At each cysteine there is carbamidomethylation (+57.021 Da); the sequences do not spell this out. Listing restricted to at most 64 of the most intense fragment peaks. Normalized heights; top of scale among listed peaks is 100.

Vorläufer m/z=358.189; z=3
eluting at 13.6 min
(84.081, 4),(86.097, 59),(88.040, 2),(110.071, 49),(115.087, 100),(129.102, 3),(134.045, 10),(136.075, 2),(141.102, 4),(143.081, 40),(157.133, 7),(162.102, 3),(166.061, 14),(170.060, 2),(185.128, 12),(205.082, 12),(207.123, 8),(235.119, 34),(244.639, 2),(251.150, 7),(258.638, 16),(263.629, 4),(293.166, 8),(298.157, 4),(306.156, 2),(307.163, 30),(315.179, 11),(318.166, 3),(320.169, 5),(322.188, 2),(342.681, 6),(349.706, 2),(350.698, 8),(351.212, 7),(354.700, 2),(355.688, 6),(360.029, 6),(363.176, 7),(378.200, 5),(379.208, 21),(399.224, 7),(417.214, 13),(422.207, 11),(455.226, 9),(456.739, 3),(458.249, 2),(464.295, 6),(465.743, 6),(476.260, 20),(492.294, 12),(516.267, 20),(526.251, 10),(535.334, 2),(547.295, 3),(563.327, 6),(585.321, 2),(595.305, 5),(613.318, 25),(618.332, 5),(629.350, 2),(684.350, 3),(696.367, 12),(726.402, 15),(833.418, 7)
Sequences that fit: {"AAPHGAIHLAD": 0.99}
Elemental formula: C47H73N15O14 | Theoretical neutral mass: 1071.5461 Da | Explained intensity: 65% | Protein match: PH domain-containing protein (SMACR_00211, A0A8S9A1B3) | Protein positions: 152-162 | Measured neutral mass: 1071.545 Da
What each peak is: y(1)+ (134.045), y(2)+ (205.082), y(3)+ (318.166), y(4)+ (455.226), y(7)+ (696.367), y(8)+ (833.418), y(8)++ (417.214), y(9)++ (465.743), b(2)+ (143.081), b(7)+ (618.332), b(8)++ (378.200), y(9)-H2O++ (456.739), a(2)+ (115.087), int(AI-CO) (157.133), int(AI) (185.128), int(PH-CO) (207.123), int(PH) (235.119), int(IH) (251.150), int(APH) (306.156), int(AIH) (322.188), int(APHG) (363.176), int(HGAI) (379.208), int(PHGAI) (476.260), int(PHGAIH) (613.318), imm. L/I (86.097), imm. D (88.040), imm. H (110.071)

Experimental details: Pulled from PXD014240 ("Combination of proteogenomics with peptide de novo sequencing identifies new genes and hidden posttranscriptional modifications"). The biological material was derived from Sordaria macrospora. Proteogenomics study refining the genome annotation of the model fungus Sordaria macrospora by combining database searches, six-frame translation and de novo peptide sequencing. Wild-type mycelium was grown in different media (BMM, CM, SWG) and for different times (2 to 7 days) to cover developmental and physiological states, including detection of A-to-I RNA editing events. The sample: strain: R19027 (wild type); genotype: wild type; genome: PRJNA391581; material: mycelium; time: 7 days; medium: BMM liquid medium; method: trypsin digestion, pH 8. Protein cleavage by trypsin.